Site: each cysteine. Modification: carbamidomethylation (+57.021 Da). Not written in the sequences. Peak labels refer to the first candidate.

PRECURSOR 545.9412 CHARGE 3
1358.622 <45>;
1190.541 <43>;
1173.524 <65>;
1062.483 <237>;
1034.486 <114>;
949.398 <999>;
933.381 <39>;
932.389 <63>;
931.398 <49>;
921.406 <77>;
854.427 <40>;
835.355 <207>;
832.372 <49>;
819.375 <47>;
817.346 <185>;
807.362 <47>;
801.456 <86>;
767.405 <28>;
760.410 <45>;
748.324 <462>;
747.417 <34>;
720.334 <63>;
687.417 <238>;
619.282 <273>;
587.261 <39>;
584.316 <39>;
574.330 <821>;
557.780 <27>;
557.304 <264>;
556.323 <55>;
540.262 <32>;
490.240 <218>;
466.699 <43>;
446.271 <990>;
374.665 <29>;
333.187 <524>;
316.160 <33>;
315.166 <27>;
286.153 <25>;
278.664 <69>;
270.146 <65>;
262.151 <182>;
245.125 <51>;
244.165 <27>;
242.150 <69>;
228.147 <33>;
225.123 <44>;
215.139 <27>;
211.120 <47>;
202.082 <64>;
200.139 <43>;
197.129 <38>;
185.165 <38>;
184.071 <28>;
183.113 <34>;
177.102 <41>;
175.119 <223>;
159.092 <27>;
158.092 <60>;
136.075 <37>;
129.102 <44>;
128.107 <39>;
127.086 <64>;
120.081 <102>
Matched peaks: 175.119 y1 +R, 262.151 y2 +S, 333.187 y3 +A, 446.271 y4 +L, 574.330 y5 +Q, 687.417 y6 +L, 801.456 y7 +N, 228.147 b2 +AR, 490.240 b4 +FD, 619.282 b5 +E, 748.324 b6 +E, 374.665 b6^2, 835.355 b7 +S, 949.398 b8 +N, 1062.483 b9 +L, 1190.541 b10 +Q, 158.092 y1-NH3, 245.125 y2-NH3, 316.160 y3-NH3, 556.323 y5-H2O, 557.304 y5-NH3, 278.664 y5-H2O^2, 211.120 b2-NH3, 817.346 b7-H2O, 1173.524 b10-NH3, 587.261 b10-NH3^2, 720.334 a6, 807.362 a7, 921.406 a8, 1034.486 a9, 540.262 precursor-NH3^3, 184.071 internal SN-H2O, 202.082 internal SN, 242.150 internal LQ, 315.166 internal SNL, 120.081 immonium F
Peptide candidates:
* ARFDEESNLQLASR, probability 0.99
Modifications: none; Molecular formula: C68H110N22O25; Precursor error: +0.3 ppm; Order not fixed by the main ion series: A1-R2, F3-D4

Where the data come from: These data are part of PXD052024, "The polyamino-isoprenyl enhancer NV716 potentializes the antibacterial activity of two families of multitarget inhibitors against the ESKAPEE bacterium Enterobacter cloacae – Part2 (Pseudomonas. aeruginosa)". Organism: Pseudomonas aeruginosa BWHPSA046. Experimental condition: strain: PAO1; material: total cell lysate; extract: streptavidin enrichment of desthiobiotin-clicked proteins. For digestion, trypsin was used. Analysis was carried out on Q Exactive Plus. Charge deconvolution was applied to those fragments whose charge was readable.